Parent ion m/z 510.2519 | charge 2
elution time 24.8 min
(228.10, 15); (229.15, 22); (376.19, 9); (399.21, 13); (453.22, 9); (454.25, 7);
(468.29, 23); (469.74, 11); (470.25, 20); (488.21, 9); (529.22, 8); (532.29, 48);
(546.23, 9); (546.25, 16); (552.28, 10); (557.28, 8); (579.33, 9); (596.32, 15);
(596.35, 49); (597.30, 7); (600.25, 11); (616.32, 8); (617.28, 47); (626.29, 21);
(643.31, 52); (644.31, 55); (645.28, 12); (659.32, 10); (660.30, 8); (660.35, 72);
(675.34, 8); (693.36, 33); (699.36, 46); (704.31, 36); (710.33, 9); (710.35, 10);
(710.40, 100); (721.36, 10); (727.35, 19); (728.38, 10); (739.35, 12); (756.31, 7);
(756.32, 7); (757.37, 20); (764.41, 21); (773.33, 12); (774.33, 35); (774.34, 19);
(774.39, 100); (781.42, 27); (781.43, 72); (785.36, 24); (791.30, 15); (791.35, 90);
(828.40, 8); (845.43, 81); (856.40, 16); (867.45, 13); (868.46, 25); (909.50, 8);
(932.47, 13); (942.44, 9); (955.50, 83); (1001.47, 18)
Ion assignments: y2+ (229.15); y3+ (376.19); y4+ (532.29); y5+ (660.35); y6+ (774.39); y7+ (845.43); y8+ (932.47); b5+ (488.21); b6+ (644.31); b7+ (791.35); y4-CH4SO+ (468.29); y5-CH4SO+ (596.35); y6-CH4SO+ (710.40); y6-NH3+ (757.37); y7-CH4SO+ (781.43); y7-NH3+ (828.40); y8-CH4SO+ (868.46); b3-H2O+ (228.10); b7-CH4SO+ (727.35); b7-H2O+ (773.33); b7-NH3+ (774.33); a6+ (616.32); int(NQR) (399.21); int(ANQR) (470.25); int(NQRM[Oxidation]) (546.25)
Candidates, best first:
1. SSANQRM[Oxidation]PL (99%)
Chemical formula: C40H70N14O15S | Calculated monoisotopic mass: 1018.4866 Da | Intensity explained: 57% | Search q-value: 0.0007 | Stretches of unproven order: P8-L9

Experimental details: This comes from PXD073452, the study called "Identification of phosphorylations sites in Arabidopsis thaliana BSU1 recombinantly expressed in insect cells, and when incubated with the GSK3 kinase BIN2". Sample origin: Arabidopsis thaliana. Protease for the digest: chymotrypsin.